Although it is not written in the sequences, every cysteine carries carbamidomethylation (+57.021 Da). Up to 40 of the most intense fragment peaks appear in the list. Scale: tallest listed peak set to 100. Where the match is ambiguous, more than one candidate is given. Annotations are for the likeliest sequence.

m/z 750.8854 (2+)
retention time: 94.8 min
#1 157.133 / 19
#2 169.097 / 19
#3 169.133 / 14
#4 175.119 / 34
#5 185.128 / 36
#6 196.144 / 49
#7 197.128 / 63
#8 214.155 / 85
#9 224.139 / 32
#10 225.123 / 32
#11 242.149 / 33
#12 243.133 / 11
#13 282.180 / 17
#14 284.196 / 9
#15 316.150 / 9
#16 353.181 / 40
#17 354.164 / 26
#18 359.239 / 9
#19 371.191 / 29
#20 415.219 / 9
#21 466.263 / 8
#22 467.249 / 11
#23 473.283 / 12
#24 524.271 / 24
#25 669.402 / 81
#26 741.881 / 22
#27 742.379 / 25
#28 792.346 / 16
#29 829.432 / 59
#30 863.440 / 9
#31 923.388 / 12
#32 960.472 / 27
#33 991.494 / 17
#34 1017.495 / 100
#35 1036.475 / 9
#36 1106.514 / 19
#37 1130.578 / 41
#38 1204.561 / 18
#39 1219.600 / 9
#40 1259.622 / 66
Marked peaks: 175.119 -> y1, 359.239 -> y3, 473.283 -> y4, 669.402 -> y6, 829.432 -> y7, 415.219 -> y7 2+, 960.472 -> y8, 1017.495 -> y9, 1130.578 -> y10, 1259.622 -> y11, 242.149 -> b2, 371.191 -> b3, 224.139 -> b2-H2O, 225.123 -> b2-NH3, 353.181 -> b3-H2O, 354.164 -> b3-NH3, 466.263 -> b4-H2O, 467.249 -> b4-NH3, 524.271 -> b5-NH3, 214.155 -> a2, 741.881 -> parent-H2O 2+, 157.133 -> int. AI-CO, 169.133 -> int. PV-CO, 185.128 -> int. AI, 197.128 -> int. PV, 243.133 -> int. IE, 742.379 -> parent-H2O 2+ 13C
Best hit: QIELGMCPVNAIR (prob. 0.99)
Modified residues: only the fixed ones
Elemental formula: C63H109N19O19S2
Monoisotopic mass: 1499.7589 Da
Bond coverage: 9 of 12
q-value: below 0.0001
Organism: Ruegeria pomeroyi
Neutral mass: 1499.756 Da

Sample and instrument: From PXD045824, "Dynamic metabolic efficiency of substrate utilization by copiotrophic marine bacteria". The study's record names Alteromonas macleodii and Ruegeria pomeroyi DSS-3. Sample details: strain: DSS-3; material: cells; medium: acetate. Cleavage enzyme: trypsin. Mass spectrometer: Orbitrap Fusion.